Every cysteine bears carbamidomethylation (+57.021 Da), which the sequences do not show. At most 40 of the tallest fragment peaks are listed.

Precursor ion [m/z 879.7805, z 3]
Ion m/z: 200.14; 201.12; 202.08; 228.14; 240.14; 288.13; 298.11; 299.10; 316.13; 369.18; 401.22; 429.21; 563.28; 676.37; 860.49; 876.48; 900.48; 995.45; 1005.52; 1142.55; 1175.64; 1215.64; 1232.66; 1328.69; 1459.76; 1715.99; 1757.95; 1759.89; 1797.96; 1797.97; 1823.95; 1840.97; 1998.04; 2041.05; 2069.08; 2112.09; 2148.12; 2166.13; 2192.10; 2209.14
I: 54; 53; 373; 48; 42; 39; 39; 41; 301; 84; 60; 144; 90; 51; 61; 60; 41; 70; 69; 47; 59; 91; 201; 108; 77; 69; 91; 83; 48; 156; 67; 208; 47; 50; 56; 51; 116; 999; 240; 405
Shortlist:
1. NSNLPAAEPLKM[Oxidation]NHVESLLSSNQK 90%
Calculated mass: 2636.3228 Da | Share of listed intensity explained: 52% | Backbone bonds with an ion: 10 of 23
Annotation: y20 at 2209.14, b2 at 202.08, b3 at 316.13, y20-NH3 at 2192.10, y16 at 1840.97, b4 at 429.21, y5 at 563.28, int. PAAE at 369.18, y9 at 1005.52, y16-NH3 at 1823.95, y8 at 876.48, a4 at 401.22, int. NL-CO at 200.14, int. SL at 201.12, y6 at 676.37, y19 at 2112.09, y18 at 2041.05, int. NL at 228.14, int. PAA at 240.14, b3-NH3 at 299.10, a3 at 288.13, b3-H2O at 298.11

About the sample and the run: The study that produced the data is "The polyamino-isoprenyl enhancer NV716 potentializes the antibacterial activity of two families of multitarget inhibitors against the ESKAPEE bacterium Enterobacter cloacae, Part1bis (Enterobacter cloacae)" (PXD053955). Organism of origin: Enterobacter cloacae. Sample details: strain: ATCC 23355; material: cell lysate; extract: streptavidin enrichment of click-labelled proteins. Digestion enzyme: trypsin. The instrument in this experiment was Q Exactive Plus. Fragments with a clear isotope pattern were recalculated as singly charged ions.